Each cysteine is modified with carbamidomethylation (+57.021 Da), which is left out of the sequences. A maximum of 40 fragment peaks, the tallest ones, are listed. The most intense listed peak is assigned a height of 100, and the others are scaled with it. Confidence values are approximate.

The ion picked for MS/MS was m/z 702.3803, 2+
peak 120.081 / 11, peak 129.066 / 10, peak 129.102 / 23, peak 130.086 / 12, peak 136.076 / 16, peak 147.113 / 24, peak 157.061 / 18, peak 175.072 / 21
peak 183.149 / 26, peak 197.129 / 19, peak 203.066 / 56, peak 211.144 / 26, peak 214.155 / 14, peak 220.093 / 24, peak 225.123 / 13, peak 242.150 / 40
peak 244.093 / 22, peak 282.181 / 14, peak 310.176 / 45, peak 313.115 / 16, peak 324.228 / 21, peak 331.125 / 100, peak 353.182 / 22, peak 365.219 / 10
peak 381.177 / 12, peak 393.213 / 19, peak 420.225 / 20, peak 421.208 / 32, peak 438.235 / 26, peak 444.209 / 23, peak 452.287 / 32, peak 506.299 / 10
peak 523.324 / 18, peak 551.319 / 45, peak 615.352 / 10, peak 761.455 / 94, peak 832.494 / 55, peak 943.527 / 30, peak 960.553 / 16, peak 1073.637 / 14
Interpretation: SDQLQAPILQYK
Reliability: confident, 99%
Modified residues: none | Calculated mass: 1402.7456 Da | Intensity explained: 82% | Backbone bonds with an ion: 9 of 11 | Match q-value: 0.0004 | Measured neutral mass: 1402.746 Da
Ion assignments: 147.113 y1; 310.176 y2; 438.235 y3; 551.319 y4; 761.455 y6; 832.494 y7; 960.553 y8; 1073.637 y9; 203.066 b2; 331.125 b3; 444.209 b4; 129.102 y1-H2O; 130.086 y1-NH3; 420.225 y3-H2O; 421.208 y3-NH3; 943.527 y8-NH3; 313.115 b3-H2O; 175.072 a2; 183.149 internal PI-CO; 211.144 internal PI; 214.155 internal QL-CO; 242.150 internal QL; 244.093 internal DQ; 282.181 internal API; 324.228 internal PIL; 452.287 internal PILQ; 615.352 internal PILQY; 136.076 Y immonium

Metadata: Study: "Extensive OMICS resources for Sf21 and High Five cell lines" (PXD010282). The study covers Spodoptera frugiperda and Trichoplusia ni. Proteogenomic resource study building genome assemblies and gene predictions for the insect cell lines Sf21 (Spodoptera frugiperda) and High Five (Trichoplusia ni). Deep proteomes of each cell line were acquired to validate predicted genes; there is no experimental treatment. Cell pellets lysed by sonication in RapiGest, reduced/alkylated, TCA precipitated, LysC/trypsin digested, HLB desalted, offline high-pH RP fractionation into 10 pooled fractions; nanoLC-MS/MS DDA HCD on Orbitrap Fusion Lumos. The sample: strain: Sf21; material: cells; extract: tryptic peptides, high pH reversed-phase prefractionated; method: MaxQuant Andromeda peak list, HCD FTMS. The digesting enzyme was trypsin. Fragments with a clear isotope pattern were recalculated as singly charged ions.